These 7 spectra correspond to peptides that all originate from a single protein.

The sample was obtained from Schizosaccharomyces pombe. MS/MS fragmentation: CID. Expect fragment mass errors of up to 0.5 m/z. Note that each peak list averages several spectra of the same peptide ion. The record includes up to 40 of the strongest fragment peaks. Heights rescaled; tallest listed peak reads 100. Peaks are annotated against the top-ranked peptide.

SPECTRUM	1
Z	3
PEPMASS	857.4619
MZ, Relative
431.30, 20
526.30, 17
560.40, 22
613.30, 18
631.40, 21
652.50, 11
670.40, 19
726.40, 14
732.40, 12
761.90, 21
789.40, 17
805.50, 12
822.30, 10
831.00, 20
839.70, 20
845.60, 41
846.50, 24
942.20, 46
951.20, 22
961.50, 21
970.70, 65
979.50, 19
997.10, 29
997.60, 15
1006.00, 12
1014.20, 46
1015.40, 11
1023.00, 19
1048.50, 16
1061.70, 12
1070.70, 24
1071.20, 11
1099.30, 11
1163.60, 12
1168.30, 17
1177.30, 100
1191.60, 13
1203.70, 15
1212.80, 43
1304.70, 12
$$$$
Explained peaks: 431.30 -> y4; 631.40 -> y6; 732.40 -> y7; 789.40 -> y8; 961.50 -> y10; 1048.50 -> y11; 951.20 -> y19 2+; 979.50 -> y20 2+; 1023.00 -> y21 2+; 526.30 -> b5; 613.30 -> b6; 670.40 -> b7; 1191.60 -> b12; 1304.70 -> b13; 726.40 -> b14 2+; 761.90 -> b15 2+; 805.50 -> b16 2+; 970.70 -> b20 2+; 1006.00 -> b21 2+; 1177.30 -> b24 2+; 1212.80 -> b25 2+; 942.20 -> y19-H2O 2+; 1014.20 -> y21-H2O 2+; 1099.30 -> y23-H2O 2+; 997.10 -> b21-H2O 2+; 1061.70 -> b22-H2O 2+; 1168.30 -> b24-H2O 2+; 1203.70 -> b25-H2O 2+; 560.40 -> y5 or y12 2+; 1070.70 -> b22 2+ or y22-H2O 2+
Match: LIEGLSGPPLTILFASDGGTAENVAK, near certain

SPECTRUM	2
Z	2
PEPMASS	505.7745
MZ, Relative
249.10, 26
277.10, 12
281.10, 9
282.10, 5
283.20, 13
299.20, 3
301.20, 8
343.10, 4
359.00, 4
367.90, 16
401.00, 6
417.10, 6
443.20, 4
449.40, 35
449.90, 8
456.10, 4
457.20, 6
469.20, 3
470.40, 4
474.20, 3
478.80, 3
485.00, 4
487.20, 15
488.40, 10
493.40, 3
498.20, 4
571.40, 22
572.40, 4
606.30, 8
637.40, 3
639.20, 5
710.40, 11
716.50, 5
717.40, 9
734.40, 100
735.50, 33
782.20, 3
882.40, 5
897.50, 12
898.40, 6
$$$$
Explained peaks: 301.20 -> y3; 457.20 -> y4; 571.40 -> y5; 734.40 -> y6; 367.90 -> y6 2+; 897.50 -> y7; 449.40 -> y7 2+; 277.10 -> b2; 710.40 -> b5; 283.20 -> y3-H2O; 717.40 -> y6-NH3; 249.10 -> a2; 572.40 -> y5 isotope; 735.50 -> y6 isotope; 898.40 -> y7 isotope
Match: IYYNRPGK, near certain

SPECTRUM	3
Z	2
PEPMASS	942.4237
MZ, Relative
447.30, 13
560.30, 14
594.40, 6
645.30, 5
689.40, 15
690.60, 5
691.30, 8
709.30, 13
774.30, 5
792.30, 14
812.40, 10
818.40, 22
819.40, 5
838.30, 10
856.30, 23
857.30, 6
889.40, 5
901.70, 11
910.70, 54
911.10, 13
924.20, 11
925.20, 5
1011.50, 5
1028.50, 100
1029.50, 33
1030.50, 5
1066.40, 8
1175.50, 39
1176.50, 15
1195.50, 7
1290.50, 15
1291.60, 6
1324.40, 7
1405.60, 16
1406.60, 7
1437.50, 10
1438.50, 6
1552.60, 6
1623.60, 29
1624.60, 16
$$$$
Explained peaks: 447.30 -> y4; 560.30 -> y5; 689.40 -> y6; 818.40 -> y7; 1028.50 -> y9; 1175.50 -> y10; 1290.50 -> y11; 1405.60 -> y12; 1552.60 -> y13; 1623.60 -> y14; 812.40 -> y14 2+; 594.40 -> b5; 709.30 -> b6; 856.30 -> b7; 1066.40 -> b9; 1195.50 -> b10; 1324.40 -> b11; 1437.50 -> b12; 1011.50 -> y9-NH3; 691.30 -> b6-H2O; 838.30 -> b7-H2O; 690.60 -> y6 isotope; 819.40 -> y7 isotope; 857.30 -> b7 isotope; 1029.50 -> y9 isotope; 1176.50 -> y10 isotope; 1291.60 -> y11 isotope; 1406.60 -> y12 isotope; 1438.50 -> b12 isotope; 1624.60 -> y14 isotope
Match: IM[+15.9949]AM[+15.9949]DDFPIEELGNEK, near certain

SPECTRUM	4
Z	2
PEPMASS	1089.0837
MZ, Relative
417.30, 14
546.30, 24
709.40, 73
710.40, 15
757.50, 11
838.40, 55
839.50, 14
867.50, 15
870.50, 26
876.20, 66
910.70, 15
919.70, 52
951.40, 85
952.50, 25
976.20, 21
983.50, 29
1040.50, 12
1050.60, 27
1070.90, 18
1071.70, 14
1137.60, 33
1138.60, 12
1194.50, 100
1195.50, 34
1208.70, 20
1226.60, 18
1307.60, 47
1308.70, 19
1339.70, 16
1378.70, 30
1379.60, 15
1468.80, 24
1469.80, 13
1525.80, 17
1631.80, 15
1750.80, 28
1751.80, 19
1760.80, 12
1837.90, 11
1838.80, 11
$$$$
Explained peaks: 417.30 -> y3; 546.30 -> y4; 709.40 -> y5; 838.40 -> y6; 951.40 -> y7; 1050.60 -> y8; 1137.60 -> y9; 1194.50 -> y10; 1307.60 -> y11; 1378.70 -> y12; 1525.80 -> y13; 1750.80 -> y15; 876.20 -> y15 2+; 1837.90 -> y16; 919.70 -> y16 2+; 976.20 -> y17 2+; 870.50 -> b8; 983.50 -> b9; 1040.50 -> b10; 1226.60 -> b12; 1339.70 -> b13; 1468.80 -> b14; 1631.80 -> b15; 1760.80 -> b16; 910.70 -> y16-H2O 2+; 1208.70 -> b12-H2O; 710.40 -> y5 isotope; 839.50 -> y6 isotope; 952.50 -> y7 isotope; 1138.60 -> y9 isotope; 1195.50 -> y10 isotope; 1308.70 -> y11 isotope; 1379.60 -> y12 isotope; 1469.80 -> b14 isotope; 1751.80 -> y15 isotope; 1838.80 -> y16 isotope
Match: LIISPQFALGSVLEYENQR, near certain

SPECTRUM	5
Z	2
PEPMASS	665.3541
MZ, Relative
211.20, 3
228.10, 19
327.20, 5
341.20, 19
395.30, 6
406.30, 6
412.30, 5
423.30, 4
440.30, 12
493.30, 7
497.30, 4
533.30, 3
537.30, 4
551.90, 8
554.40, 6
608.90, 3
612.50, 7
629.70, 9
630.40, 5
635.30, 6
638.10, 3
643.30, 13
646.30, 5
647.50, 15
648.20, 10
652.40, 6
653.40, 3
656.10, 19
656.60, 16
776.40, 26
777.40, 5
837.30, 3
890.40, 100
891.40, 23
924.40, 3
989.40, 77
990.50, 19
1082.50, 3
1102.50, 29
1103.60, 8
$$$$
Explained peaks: 406.30 -> y4; 493.30 -> y5; 776.40 -> y8; 890.40 -> y9; 989.40 -> y10; 1102.50 -> y11; 551.90 -> y11 2+; 608.90 -> y12 2+; 228.10 -> b2; 341.20 -> b3; 440.30 -> b4; 554.40 -> b5; 837.30 -> b8; 924.40 -> b9; 1082.50 -> b11; 643.30 -> y7-H2O; 211.20 -> b2-NH3; 423.30 -> b4-NH3; 537.30 -> b5-NH3; 652.40 -> b6-NH3; 412.30 -> a4; 656.10 -> precursor-H2O 2+; 653.40 -> b6-NH3 isotope; 777.40 -> y8 isotope; 891.40 -> y9 isotope; 990.50 -> y10 isotope; 1103.60 -> y11 isotope
Match: LNIVNDPASSATK, near certain

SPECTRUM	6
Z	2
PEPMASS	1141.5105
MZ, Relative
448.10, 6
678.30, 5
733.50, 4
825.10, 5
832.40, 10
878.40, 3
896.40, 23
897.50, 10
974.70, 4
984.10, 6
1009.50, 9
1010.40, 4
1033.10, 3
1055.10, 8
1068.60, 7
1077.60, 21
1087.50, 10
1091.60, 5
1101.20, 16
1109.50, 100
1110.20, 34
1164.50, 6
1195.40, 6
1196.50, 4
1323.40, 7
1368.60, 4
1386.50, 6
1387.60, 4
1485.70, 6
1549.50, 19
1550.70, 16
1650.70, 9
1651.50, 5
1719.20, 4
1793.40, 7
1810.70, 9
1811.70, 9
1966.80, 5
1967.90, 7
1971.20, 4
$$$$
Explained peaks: 448.10 -> y4; 678.30 -> y6; 825.10 -> y7; 896.40 -> y8; 1009.50 -> y9; 1195.40 -> y10; 1323.40 -> y11; 1549.50 -> y13; 1650.70 -> y14; 1810.70 -> y15; 1966.80 -> y17; 984.10 -> y17 2+; 1087.50 -> b10; 1386.50 -> b12; 878.40 -> y8-H2O; 1368.60 -> b12-H2O; 897.50 -> y8 isotope; 1010.40 -> y9 isotope; 1196.50 -> y10 isotope; 1387.60 -> b12 isotope; 1550.70 -> y13 isotope; 1651.50 -> y14 isotope; 1811.70 -> y15 isotope; 1967.90 -> y17 isotope
Match: M[+15.9949]PAGVC[+57.0215]TPEQWIAM[+15.9949]DDISTK, near certain

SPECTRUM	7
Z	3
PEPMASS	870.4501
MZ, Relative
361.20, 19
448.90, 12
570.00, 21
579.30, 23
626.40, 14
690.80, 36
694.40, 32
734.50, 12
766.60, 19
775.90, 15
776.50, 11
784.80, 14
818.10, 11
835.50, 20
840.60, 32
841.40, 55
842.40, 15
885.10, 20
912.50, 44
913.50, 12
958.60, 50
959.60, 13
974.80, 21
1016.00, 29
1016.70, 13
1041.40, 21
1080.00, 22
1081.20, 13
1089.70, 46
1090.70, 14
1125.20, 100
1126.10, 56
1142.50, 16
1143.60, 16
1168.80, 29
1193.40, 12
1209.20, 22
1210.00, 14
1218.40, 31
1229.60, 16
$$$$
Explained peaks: 361.20 -> y3; 579.30 -> y5; 694.40 -> y6; 841.40 -> y7; 912.50 -> y8; 1041.40 -> y9; 1142.50 -> y10; 1229.60 -> y11; 974.80 -> y18 2+; 1080.00 -> y20 2+; 570.00 -> b11 2+; 626.40 -> b12 2+; 690.80 -> b13 2+; 734.50 -> b14 2+; 784.80 -> b15 2+; 885.10 -> b17 2+; 958.60 -> b18 2+; 1016.00 -> b19 2+; 1089.70 -> b20 2+; 1125.20 -> b21 2+; 1168.80 -> b22 2+; 1218.40 -> b23 2+; 775.90 -> b15-H2O 2+; 840.60 -> b16-H2O 2+; 1209.20 -> b23-H2O 2+; 842.40 -> y7 isotope; 913.50 -> y8 isotope
Match: LAHEPLVAHVAIESTEAFDFASVR, near certain

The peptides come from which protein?
Sulfite reductase [NADPH] subunit beta (sir1, Q1K9C2).

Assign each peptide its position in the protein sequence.
LAHEPLVAHVAIESTEAFDFASVR (112-135), LNIVNDPASSATK (414-426), LIISPQFALGSVLEYENQR (433-451), LIEGLSGPPLTILFASDGGTAENVAK (719-744), IMAMDDFPIEELGNEK (759-774), IYYNRPGK (829-836), MPAGVCTPEQWIAMDDISTK (964-983).

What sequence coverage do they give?
Residue count: 126 covered of 1473 total (9%).